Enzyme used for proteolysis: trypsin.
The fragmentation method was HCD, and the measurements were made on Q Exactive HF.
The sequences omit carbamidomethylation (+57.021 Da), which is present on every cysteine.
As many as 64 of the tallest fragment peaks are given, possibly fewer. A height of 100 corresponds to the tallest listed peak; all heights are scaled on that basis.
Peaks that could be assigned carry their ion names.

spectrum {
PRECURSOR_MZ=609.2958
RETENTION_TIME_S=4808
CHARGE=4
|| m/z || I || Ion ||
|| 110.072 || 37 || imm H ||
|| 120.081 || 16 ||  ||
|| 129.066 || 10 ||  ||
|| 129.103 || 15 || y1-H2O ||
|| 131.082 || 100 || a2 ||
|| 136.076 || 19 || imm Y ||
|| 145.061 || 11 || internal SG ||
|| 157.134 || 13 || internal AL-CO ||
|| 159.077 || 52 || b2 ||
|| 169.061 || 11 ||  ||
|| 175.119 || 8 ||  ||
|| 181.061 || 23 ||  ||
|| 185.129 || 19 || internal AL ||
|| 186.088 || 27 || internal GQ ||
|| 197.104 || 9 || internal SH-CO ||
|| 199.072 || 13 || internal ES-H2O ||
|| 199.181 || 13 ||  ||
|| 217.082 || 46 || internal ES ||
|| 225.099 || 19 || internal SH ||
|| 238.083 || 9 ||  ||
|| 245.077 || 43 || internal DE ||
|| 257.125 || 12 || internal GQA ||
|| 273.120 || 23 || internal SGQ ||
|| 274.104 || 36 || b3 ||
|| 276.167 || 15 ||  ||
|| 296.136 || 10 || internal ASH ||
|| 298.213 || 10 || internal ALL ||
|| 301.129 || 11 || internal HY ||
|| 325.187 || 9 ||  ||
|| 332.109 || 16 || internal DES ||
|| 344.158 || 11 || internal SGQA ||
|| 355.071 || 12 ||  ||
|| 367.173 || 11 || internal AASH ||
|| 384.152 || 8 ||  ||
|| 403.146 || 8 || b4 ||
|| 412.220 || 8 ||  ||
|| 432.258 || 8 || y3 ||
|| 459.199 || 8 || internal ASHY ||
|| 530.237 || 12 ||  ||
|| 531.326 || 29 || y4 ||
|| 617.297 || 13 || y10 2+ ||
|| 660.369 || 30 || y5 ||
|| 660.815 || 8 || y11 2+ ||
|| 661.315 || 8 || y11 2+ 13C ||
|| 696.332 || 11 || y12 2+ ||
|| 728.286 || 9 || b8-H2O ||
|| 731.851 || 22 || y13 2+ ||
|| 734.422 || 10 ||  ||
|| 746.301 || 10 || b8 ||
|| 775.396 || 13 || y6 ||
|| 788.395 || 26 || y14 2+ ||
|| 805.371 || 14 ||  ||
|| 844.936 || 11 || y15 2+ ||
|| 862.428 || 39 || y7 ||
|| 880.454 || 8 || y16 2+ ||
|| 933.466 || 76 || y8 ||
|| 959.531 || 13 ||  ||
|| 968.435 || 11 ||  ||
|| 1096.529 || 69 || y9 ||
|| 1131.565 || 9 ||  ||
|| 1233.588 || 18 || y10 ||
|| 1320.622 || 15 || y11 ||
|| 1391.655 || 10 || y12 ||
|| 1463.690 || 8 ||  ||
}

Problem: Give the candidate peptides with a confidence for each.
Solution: SADESGQALLAASHYASDEVREK (confidence 99%)

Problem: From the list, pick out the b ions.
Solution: b2, b3, b4 and b8.